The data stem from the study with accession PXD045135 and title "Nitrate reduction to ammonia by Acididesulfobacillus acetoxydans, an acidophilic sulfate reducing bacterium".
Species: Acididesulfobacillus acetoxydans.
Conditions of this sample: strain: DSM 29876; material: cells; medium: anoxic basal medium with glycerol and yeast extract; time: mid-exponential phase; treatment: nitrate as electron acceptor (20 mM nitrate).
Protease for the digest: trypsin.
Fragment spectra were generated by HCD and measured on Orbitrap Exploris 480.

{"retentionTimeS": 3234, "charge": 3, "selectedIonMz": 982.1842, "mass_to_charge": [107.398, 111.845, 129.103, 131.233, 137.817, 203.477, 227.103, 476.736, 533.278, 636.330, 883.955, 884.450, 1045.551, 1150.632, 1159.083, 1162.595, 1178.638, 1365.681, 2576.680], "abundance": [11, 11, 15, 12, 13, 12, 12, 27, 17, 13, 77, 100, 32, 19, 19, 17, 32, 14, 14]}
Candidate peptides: {"HRLGEDFPLLPPGEANGVLSEVEEAIR": "low, 60%", "something else": "low, 40%"}
Peak identities: 476.736 b8(2+); 533.278 b9(2+); 883.955 y17(2+); 884.450 y17(2+) M+1; 1045.551 y9; 1150.632 a10; 1178.638 b10